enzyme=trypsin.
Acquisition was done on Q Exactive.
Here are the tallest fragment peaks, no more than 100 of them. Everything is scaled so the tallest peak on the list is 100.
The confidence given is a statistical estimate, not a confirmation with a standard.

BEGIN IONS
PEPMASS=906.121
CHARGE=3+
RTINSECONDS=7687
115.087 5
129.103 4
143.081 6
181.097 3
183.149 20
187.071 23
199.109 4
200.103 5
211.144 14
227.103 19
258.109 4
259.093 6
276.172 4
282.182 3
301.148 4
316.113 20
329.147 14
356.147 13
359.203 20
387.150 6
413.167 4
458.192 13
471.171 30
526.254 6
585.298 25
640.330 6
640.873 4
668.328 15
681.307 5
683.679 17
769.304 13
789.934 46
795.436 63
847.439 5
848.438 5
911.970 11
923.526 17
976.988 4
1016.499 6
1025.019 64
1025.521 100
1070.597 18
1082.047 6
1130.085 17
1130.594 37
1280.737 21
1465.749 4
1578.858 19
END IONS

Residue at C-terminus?
That is arginine (R).

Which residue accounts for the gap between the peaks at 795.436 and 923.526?
Gap 128.090: lysine (K), residue mass 128.095.

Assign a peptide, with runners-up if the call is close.
AAGEEPLPEEDPSNPIFKPIPEPSR - 0.99

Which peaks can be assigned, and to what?
1025.521 is y18++ isotope, 1025.019 is y18++, 795.436 is y7, 789.934 is y14++, 1130.594 is y20++ isotope, 471.171 is internal PEED, 585.298 is y5, 187.071 is internal GE, 1280.737 is y11, 183.149 is internal PL-CO, 316.113 is internal GEE, 359.203 is y3, 227.103 is internal EP, 1578.858 is y14, 1070.597 is y9, 923.526 is y8, 1130.085 is y20++, 668.328 is b7, 211.144 is internal PL, 329.147 is b4, 458.192 is b5, 356.147 is internal EEP, 911.970 is y16++, 259.093 is internal EE, 1016.499 is y18-NH3++, 387.150 is internal AGEE, 143.081 is b2, 640.330 is a7, 200.103 is b3, 847.439 is y15++, 115.087 is a2, 681.307 is internal PLPEED, 199.109 is internal EP-CO, 640.873 is y11++, 413.167 is internal GEEP, 258.109 is internal AGE, 276.172 is internal FK

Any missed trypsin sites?
None.

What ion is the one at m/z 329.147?
m/z 329.147 is assigned as b4, that is, the first 4 residues (AAGE), charge 1+.

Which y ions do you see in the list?
y3, y5, y7, y8, y9, y11, y14, y15, y16, y18 and y20.